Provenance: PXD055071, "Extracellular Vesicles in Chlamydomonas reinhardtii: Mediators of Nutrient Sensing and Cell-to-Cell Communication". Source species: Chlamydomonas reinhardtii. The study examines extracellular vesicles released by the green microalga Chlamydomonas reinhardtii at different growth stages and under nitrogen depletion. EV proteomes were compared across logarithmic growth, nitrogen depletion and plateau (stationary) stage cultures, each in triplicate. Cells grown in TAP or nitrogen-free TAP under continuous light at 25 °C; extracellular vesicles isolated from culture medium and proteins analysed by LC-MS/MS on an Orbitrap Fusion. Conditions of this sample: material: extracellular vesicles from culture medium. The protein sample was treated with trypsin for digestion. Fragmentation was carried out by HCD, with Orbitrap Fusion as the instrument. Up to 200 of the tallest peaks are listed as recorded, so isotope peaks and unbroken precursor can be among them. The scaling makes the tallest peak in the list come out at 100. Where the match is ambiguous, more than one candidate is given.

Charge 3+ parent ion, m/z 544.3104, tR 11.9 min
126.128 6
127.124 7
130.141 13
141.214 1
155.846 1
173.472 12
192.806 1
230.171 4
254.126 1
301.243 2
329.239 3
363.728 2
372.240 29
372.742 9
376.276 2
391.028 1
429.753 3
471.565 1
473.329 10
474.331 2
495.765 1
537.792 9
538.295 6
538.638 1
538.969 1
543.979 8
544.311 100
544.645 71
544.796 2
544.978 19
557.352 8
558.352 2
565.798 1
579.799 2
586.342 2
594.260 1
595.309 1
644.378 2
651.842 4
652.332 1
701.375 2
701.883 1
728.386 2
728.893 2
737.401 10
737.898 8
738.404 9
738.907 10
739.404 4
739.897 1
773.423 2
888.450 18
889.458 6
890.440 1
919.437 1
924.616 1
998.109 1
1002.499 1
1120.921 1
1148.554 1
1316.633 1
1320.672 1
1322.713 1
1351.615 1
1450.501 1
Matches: {"[+229.1629]-VLDSEDNRPK[+229.1629]": "99%"}
Modified residues: a TMT 6/10/11-plex tag on the N-terminus and a TMT 6/10/11-plex tag on K10; Chemical formula: C64[13C]8H121N17[15N]2O23; Monoisotopic mass: 1629.9092 Da; Mass error: +0.1 ppm; Taxon: Chlamydomonas reinhardtii; Observed mass: 1629.909 Da
Peak assignments:
376.276,y1
473.329,y2
372.240,y4++
429.753,y5++
537.792,y7++
595.309,y8++
651.842,y9++
329.239,b1
557.352,b3
644.378,b4
773.423,b5
888.450,b6
1002.499,b7
579.799,b8++
363.728,y4-NH3++
301.243,a1
538.638,prec-NH3+++
544.311,prec+++
230.171,intact tag
126.128,reporter
127.124,reporter
130.141,reporter
372.742,y4++ isotope
474.331,y2 isotope
538.295,y7++ isotope
538.969,prec-NH3+++ isotope
544.645,prec+++ isotope
544.978,prec+++ 2nd isotope
558.352,b3 isotope
889.458,b6 isotope